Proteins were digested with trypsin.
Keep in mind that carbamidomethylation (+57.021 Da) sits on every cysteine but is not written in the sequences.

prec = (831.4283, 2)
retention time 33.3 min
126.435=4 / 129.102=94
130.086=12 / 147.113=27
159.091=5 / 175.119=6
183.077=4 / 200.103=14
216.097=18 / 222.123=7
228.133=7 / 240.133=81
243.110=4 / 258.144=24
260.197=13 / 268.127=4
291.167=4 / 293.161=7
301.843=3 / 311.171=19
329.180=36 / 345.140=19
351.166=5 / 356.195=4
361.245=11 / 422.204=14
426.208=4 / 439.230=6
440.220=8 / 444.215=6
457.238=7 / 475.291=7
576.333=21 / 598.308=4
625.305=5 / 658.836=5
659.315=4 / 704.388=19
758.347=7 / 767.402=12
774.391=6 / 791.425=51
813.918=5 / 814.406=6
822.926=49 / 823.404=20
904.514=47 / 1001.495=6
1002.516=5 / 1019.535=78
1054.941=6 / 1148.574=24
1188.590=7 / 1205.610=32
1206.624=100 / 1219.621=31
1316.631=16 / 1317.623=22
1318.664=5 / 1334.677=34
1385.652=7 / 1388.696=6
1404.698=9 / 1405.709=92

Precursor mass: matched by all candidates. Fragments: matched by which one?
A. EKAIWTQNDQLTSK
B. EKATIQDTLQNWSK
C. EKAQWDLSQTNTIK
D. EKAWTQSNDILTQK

C fits best. How many b and y ions does each candidate match? 5 for A, 4 for B, 15 for C and 4 for D.

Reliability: high
Ions assigned: 129.102 [y1-H2O]; 240.133 [b2-H2O]; 1019.535 [y9]; 791.425 [y7]; 822.926 [precursor-NH3(2+)]; 904.514 [y8]; 329.180 [b3]; 1205.610 [y10]; 147.113 [y1]; 258.144 [b2]; 1317.623 [y11-NH3 M+1]; 576.333 [y5]; 704.388 [y6]; 311.171 [b3-H2O]; 216.097 [int. SQ]; 1316.631 [y11-NH3]; 200.103 [int. AQ]; 260.197 [y2]; 130.086 [y1-NH3]; 361.245 [y3]; 1404.698 [y12]; 440.220 [b4-NH3]; 758.347 [b6]; 475.291 [y4]; 457.238 [b4]; 1188.590 [y10-NH3]; 1385.652 [b12-NH3]; 439.230 [b4-H2O]; 774.391 [y7-NH3]; 625.305 [b5-H2O]; 159.091 [imm(W)]; 1002.516 [y9-NH3]; 658.836 [y11-NH3(2+)]